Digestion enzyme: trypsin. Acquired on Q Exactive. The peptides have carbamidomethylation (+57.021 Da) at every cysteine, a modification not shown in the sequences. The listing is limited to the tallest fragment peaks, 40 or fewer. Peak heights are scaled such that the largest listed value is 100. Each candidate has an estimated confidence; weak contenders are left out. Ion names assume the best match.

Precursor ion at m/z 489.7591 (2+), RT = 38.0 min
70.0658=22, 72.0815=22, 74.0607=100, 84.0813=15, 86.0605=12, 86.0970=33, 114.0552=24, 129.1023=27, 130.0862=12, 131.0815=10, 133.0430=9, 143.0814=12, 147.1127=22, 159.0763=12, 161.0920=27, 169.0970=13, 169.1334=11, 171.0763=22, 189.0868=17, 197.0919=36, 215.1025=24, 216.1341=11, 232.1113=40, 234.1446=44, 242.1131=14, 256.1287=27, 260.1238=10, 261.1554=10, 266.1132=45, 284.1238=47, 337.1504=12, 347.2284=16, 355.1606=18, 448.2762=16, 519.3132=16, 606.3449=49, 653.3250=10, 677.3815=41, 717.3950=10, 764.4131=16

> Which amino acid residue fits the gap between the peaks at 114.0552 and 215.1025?
The gap is 101.0473, which matches threonine (T), residue mass 101.0477.

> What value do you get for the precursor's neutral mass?
The value is 977.504 Da, the product of (m/z − 1.00728) and 2.

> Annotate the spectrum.
m/z 147.1127: y1+
m/z 234.1446: y2+
m/z 347.2284: y3+
m/z 448.2762: y4+
m/z 519.3132: y5+
m/z 606.3449: y6+
m/z 677.3815: y7+
m/z 764.4131: y8+
m/z 114.0552: b1+
m/z 215.1025: b2+
m/z 129.1023: y1-H2O+
m/z 130.0862: y1-NH3+
m/z 216.1341: y2-H2O+
m/z 197.0919: b2-H2O+
m/z 284.1238: b3-H2O+
m/z 355.1606: b4-H2O+
m/z 86.0605: a1+
m/z 131.0815: int SA-CO
m/z 159.0763: int SA
m/z 161.0920: int TS-CO
m/z 171.0763: int TS-H2O
m/z 189.0868: int TS
m/z 242.1131: int TSA-H2O
m/z 260.1238: int TSA
m/z 74.0607: imm. T
m/z 84.0813: imm. K-NH3
m/z 86.0970: imm. L/I

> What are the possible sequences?
(+42.01)-ATSASATLSK
How sure: 0.99